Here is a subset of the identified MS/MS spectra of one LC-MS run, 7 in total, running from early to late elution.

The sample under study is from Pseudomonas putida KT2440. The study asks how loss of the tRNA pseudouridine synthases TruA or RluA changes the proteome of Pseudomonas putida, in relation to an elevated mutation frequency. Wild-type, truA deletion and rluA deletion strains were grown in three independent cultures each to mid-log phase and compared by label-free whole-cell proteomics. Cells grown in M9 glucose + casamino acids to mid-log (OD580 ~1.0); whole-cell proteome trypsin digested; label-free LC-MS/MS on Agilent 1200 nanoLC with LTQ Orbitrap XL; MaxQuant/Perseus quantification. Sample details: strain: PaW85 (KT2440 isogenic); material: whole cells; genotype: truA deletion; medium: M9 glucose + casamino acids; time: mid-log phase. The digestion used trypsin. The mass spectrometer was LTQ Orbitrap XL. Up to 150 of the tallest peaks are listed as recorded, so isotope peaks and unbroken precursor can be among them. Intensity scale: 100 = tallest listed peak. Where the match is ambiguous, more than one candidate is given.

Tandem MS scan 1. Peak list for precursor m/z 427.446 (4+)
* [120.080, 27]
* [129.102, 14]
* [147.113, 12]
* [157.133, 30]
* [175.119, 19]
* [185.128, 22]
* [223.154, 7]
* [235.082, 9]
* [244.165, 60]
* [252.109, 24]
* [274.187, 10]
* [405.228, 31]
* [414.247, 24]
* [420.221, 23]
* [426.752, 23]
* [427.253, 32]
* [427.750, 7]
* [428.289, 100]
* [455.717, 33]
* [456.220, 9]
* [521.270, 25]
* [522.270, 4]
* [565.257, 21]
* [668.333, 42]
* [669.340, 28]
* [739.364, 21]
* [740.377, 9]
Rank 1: NHPNVHPNMTC[+57.0215]MVR (90%)
Assigned peaks: 175.119 -> y_1; 274.187 -> y_2; 405.228 -> y_3; 565.257 -> y_4; 252.109 -> b_2; 455.717 -> b_8++; 235.082 -> b_2-NH3; 456.220 -> b_8++ M+1

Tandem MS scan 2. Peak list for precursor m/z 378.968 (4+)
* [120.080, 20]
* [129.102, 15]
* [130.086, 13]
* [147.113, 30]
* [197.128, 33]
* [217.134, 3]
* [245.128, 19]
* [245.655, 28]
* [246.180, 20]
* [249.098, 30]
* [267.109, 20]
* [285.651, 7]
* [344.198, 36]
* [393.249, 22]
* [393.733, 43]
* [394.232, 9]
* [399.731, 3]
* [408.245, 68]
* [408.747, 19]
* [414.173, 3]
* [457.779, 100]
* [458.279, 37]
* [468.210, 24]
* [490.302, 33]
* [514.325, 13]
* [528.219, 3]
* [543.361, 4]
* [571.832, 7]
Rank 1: QLEDIVNREIRK (90%)
Assigned peaks: 147.113 -> y_1; 408.245 -> y_6++; 457.779 -> y_7++; 514.325 -> y_8++; 571.832 -> y_9++; 129.102 -> y_1-H2O; 130.086 -> y_1-NH3; 399.731 -> y_6-NH3++; 468.210 -> b_4-H2O; 408.747 -> y_6++ M+1; 458.279 -> y_7++ M+1
Likely also present: EHFNDPFVK (3+, m/z 378.19): 246.180 -> y_2; 267.109 -> b_2; 393.249 -> y_3; 414.173 -> b_3; 490.302 -> y_4; 528.219 -> b_4

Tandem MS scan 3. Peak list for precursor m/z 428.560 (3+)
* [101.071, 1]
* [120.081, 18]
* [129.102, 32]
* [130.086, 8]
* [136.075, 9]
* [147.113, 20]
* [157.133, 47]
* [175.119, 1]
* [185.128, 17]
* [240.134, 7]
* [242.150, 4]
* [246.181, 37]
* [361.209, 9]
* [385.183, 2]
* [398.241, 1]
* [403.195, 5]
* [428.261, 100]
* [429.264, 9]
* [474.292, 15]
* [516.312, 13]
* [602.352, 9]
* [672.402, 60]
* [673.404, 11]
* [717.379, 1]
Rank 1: QKYFDGALDVK (99%)
Assigned peaks: 147.113 -> y_1; 246.181 -> y_2; 361.209 -> y_3; 474.292 -> y_4; 602.352 -> y_6; 717.379 -> y_7; 129.102 -> y_1-H2O; 130.086 -> y_1-NH3; 240.134 -> b_2-NH3; 120.081 -> b_2-H2O++; 403.195 -> b_3-NH3; 101.071 -> a_1; 157.133 -> internal AL-CO; 185.128 -> internal AL; 242.150 -> internal GAL; 136.075 -> immonium Y

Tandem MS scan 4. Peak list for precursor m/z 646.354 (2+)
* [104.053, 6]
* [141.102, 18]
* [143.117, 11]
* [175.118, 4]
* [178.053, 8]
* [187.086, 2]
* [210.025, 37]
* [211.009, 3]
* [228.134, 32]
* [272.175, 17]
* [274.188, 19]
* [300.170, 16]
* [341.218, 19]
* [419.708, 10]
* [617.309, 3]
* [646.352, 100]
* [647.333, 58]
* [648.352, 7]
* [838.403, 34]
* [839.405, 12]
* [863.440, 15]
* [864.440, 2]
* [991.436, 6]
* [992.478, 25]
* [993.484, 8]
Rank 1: LNILPPDQEPR (99%)
Assigned peaks: 175.118 -> y_1; 272.175 -> y_2; 838.403 -> y_7; 419.708 -> y_7++; 228.134 -> b_2; 341.218 -> b_3; 646.352 -> p++; 839.405 -> y_7 M+1

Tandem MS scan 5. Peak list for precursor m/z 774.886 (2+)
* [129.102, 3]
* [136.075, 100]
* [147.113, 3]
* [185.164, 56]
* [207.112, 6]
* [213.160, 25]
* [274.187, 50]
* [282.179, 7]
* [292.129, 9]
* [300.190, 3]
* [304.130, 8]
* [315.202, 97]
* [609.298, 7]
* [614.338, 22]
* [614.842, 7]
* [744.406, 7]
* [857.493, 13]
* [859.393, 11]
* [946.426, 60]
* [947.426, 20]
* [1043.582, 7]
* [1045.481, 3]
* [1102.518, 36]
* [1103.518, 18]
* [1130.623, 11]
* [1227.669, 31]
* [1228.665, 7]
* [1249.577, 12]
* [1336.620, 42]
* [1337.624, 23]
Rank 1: VISFGVSSYGYDVR (99%)
Assigned peaks: 274.187 -> y_2; 609.298 -> y_5; 859.393 -> y_7; 946.426 -> y_8; 1045.481 -> y_9; 1102.518 -> y_10; 1249.577 -> y_11; 1336.620 -> y_12; 213.160 -> b_2; 300.190 -> b_3; 282.179 -> b_3-H2O; 185.164 -> a_2; 292.129 -> internal SFG; 136.075 -> immonium Y; 947.426 -> y_8 M+1; 1103.518 -> y_10 M+1; 1337.624 -> y_12 M+1

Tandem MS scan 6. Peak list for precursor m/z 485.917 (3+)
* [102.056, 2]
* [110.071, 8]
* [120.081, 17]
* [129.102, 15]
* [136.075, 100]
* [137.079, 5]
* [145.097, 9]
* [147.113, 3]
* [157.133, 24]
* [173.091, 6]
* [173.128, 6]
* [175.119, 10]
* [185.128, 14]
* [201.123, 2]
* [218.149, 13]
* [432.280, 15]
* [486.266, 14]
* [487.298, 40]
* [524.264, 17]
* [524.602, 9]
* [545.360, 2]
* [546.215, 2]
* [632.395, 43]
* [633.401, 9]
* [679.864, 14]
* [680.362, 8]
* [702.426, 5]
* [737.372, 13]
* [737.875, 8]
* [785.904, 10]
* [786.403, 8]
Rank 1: ATEFDPYSLTLAK (99%)
Assigned peaks: 147.113 -> y_1; 218.149 -> y_2; 432.280 -> y_4; 545.360 -> y_5; 632.395 -> y_6; 173.091 -> b_2; 129.102 -> y_1-H2O; 201.123 -> y_2-NH3; 546.215 -> b_5-H2O; 145.097 -> a_2; 157.133 -> internal LA-CO; 185.128 -> internal LA; 102.056 -> immonium E; 120.081 -> immonium F; 136.075 -> immonium Y; 137.079 -> immonium Y M+1; 633.401 -> y_6 M+1

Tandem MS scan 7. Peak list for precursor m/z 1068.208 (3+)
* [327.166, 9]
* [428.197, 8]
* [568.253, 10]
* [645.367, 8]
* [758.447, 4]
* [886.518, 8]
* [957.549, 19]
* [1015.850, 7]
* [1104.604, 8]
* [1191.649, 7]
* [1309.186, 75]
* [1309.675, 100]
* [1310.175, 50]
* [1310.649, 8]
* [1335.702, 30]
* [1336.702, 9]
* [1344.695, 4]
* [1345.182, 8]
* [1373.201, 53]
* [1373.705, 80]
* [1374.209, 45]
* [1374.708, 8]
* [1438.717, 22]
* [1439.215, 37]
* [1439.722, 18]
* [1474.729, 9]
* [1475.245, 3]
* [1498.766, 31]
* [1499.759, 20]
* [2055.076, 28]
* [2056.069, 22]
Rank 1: GTPAMGAPNLTHPQAFIYGSSFAQLQQTIR (90%)
Assigned peaks: 645.367 -> y_5; 758.447 -> y_6; 886.518 -> y_7; 957.549 -> y_8; 1104.604 -> y_9; 1191.649 -> y_10; 1335.702 -> y_12; 1498.766 -> y_13; 2055.076 -> y_18; 1309.186 -> y_23++; 1344.695 -> y_24++; 1373.201 -> y_25++; 1438.717 -> y_26++; 327.166 -> b_4; 568.253 -> b_7-H2O; 428.197 -> internal PAMGA; 1336.702 -> y_12 M+1; 1373.705 -> y_25++ M+1; 1374.209 -> y_25++ M+2; 1374.708 -> y_25++ M+3; 1439.215 -> y_26++ M+1; 1439.722 -> y_26++ M+2; 1499.759 -> y_13 M+1; 2056.069 -> y_18 M+1